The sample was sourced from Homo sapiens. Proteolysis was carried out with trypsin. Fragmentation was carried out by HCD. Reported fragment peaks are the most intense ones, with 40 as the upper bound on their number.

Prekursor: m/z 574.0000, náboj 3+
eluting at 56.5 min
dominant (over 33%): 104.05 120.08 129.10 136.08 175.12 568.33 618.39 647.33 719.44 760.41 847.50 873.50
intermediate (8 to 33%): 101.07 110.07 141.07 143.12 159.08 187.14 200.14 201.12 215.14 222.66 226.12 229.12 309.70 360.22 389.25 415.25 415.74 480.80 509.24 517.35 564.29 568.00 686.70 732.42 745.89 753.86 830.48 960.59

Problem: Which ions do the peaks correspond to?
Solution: imm. Q (101.07), imm. F (120.08), y1 (175.12), internal LT-CO (187.14), internal LT (215.14), y5 2+ (309.70), y6 2+ (360.22), y3 (389.25), y7-H2O 2+ (415.25), y7-NH3 2+ (415.74), y8 2+ (480.80), y4 (517.35), parent-H2O 3+ (568.00), parent-NH3 3+ (568.33), y5 (618.39), b5 (647.33), y6 (719.44), a6 (732.42), b6 (760.41), y7-NH3 (830.48), y7 (847.50), b7 (873.50), y8 (960.59)

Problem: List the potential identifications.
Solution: NRQTFLLQTTKLTR
Chance of being right: 99%
Other contenders: nothing close